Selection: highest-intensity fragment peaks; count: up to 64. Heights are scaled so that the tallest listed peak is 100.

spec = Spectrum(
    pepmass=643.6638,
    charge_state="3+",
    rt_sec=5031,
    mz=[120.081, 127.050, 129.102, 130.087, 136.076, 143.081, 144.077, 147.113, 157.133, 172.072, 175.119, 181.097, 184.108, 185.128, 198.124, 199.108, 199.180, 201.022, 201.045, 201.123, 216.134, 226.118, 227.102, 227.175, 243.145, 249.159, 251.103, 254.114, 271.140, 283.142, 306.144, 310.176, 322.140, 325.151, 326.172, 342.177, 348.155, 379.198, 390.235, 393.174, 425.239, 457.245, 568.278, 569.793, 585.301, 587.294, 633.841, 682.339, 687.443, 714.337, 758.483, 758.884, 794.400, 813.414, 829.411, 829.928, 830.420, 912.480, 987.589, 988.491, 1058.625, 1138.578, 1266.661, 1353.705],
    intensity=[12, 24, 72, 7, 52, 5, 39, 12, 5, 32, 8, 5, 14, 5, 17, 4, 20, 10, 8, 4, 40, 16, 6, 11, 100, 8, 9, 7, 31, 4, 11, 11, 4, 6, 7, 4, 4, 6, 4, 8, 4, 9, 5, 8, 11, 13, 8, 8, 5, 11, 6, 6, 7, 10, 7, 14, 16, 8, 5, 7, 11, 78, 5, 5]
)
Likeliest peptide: [Carbamidomethyl]-NVAAYSKPEVVEQFYK
Certainty: 80%
Other candidates: other - 20%
Neutral mass: 1927.970 Da
Fragment assignments:
| m/z | ion |
|---|---|
| 147.113 | y1 |
| 310.176 | y2 |
| 457.245 | y3 |
| 585.301 | y4 |
| 813.414 | y6 |
| 912.480 | y7 |
| 1138.578 | y9 |
| 569.793 | y9++ |
| 1266.661 | y10 |
| 633.841 | y10++ |
| 1353.705 | y11 |
| 758.884 | y12++ |
| 794.400 | y13++ |
| 829.928 | y14++ |
| 172.072 | b1 |
| 271.140 | b2 |
| 342.177 | b3 |
| 129.102 | y1-H2O |
| 130.087 | y1-NH3 |
| 568.278 | y4-NH3 |
| 254.114 | b2-NH3 |
| 325.151 | b3-NH3 |
| 144.077 | a1 |
| 243.145 | a2 |
| 143.081 | internal AA |
| 198.124 | internal SK-H2O |
| 199.108 | internal PE-CO |
| 216.134 | internal SK |
| 227.102 | internal PE |
| 251.103 | internal YS |
| 306.144 | internal AAY |
| 322.140 | internal AYS |
| 326.172 | internal PEV |
| 379.198 | internal YSK |
| 393.174 | internal AAYS |
| 425.239 | internal PEVV |
| 682.339 | internal PEVVEQ |
| 120.081 | immonium F |
| 136.076 | immonium Y |

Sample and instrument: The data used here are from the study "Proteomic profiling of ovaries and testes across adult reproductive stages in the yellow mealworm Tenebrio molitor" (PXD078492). The sample under study is from Tenebrio molitor. The study profiles the proteomes of adult yellow mealworm gonads to follow reproductive ageing. Ovaries and testes were taken from one eclosion cohort at 1, 20 and 50 days after eclosion: newly emerged adults, peak oviposition and post-peak. Conditions of this sample: material: ovary; time: 1 days post-eclosion. Protease: trypsin. The spectra come from Q Exactive HF, and fragmentation was by HCD.